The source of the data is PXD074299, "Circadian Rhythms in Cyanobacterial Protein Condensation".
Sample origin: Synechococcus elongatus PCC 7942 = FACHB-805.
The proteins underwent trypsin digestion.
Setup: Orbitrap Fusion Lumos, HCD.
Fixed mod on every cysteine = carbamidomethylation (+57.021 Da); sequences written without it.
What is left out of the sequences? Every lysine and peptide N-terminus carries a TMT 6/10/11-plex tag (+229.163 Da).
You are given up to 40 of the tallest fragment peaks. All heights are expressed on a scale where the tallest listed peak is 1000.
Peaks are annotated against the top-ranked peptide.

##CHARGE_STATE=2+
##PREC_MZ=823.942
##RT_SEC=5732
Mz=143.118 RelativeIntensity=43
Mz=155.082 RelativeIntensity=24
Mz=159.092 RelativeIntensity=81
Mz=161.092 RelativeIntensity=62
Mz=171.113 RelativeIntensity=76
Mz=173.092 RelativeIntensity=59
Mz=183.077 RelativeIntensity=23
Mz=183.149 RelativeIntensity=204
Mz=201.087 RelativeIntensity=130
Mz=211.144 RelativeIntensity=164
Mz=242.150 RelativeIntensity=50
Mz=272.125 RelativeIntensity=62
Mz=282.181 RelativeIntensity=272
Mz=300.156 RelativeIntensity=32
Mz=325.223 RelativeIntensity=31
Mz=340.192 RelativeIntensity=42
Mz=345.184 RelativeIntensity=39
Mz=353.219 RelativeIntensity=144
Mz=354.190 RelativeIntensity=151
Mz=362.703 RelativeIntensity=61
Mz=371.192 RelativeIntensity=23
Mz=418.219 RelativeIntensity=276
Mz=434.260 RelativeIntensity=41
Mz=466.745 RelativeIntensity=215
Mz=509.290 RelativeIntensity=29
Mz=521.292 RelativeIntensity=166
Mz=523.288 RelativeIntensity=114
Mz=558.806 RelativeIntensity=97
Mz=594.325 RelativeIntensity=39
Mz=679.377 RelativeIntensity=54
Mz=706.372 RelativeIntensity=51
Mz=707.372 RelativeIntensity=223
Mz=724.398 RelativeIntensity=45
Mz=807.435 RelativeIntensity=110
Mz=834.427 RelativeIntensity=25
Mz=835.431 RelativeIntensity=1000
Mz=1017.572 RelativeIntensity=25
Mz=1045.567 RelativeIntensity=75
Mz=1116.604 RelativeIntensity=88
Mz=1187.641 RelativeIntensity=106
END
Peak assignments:
m/z 161.09: y2
m/z 434.26: b2
m/z 521.29: b3
m/z 707.37: b4
m/z 835.43: b5
m/z 1045.57: b7
m/z 1116.60: b8
m/z 1187.64: b9
m/z 272.13: y3-18
m/z 679.38: a4
m/z 807.44: a5
m/z 1017.57: a7
m/z 143.12: int(AV-28)
m/z 171.11: int(AV)
m/z 173.09: int(AE-28)
m/z 183.08: int(AE-18)
m/z 183.15: int(PL-28)
m/z 201.09: int(AE)
m/z 211.14: int(PL)
m/z 242.15: int(AAV)
m/z 282.18: int(PLA)
m/z 300.16: int(VAE)
m/z 353.22: int(PLAA)
m/z 371.19: int(AVAE)
m/z 159.09: imm W
Possible peptides:
* GFSWQPLAAVAEAA: 0.99
Modified residues: only the fixed ones; Bond coverage: 8 of 13; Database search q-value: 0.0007; Precursor neutral mass: 1645.869 Da; Order not shown by the fragments: G1-F2, P6-L7, V10-E12